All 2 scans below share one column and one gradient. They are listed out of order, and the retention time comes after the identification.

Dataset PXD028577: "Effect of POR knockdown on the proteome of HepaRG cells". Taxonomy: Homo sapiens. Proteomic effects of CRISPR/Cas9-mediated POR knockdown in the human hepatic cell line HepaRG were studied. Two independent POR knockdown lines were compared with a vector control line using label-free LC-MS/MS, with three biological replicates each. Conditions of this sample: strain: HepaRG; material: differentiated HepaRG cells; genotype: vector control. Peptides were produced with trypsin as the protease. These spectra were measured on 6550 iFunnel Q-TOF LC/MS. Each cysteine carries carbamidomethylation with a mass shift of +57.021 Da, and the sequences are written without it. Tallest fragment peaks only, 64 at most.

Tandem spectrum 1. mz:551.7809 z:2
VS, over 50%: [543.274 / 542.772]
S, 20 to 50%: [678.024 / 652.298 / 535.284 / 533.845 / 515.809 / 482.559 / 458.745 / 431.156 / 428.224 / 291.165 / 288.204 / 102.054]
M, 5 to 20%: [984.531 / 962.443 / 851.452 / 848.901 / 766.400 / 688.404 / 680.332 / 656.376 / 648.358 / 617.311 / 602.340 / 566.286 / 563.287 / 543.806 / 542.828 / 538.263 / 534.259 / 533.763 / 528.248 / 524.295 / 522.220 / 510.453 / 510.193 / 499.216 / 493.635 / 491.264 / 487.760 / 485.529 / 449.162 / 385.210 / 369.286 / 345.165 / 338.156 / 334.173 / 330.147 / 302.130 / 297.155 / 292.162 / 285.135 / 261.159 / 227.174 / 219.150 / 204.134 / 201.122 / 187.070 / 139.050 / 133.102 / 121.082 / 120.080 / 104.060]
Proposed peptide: EGFDLLHSGK [near certain]
Fragment assignments: 102.054 -> a(1), 120.080 -> imm F, 187.070 -> b(2), 204.134 -> y(2), 291.165 -> y(3), 385.210 -> y(7)^2, 428.224 -> y(4), 431.156 -> b(4)-H2O, 449.162 -> b(4), 458.745 -> y(8)^2, 542.772 -> precursor-H2O^2, 543.274 -> precursor-NH3^2
Elution time: 25.5 minutes

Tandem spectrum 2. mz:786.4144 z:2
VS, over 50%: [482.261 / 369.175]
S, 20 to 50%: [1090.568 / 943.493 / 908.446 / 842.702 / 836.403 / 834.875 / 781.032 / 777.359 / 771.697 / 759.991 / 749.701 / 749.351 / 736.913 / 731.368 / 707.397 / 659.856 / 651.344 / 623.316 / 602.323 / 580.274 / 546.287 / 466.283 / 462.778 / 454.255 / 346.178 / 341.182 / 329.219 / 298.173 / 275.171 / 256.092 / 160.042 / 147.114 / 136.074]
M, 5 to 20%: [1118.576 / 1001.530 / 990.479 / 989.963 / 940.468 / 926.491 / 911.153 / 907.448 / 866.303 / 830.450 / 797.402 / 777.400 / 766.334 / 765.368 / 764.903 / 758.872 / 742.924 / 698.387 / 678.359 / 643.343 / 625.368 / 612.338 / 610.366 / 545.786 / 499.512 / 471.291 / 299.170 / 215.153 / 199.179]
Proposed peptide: (carb)-DPILFPSFIHSQK [very likely]
Fragment assignments: 147.114 -> y(1), 256.092 -> b(2), 275.171 -> y(2), 341.182 -> a(3), 369.175 -> b(3), 482.261 -> b(4), 545.786 -> y(9)^2, 602.323 -> y(10)^2, 612.338 -> y(5), 698.387 -> y(12)-H2O^2, 707.397 -> y(12)^2, 777.400 -> precursor-H2O^2, 943.493 -> y(8), 1090.568 -> y(9)
Elution time: 40.7 minutes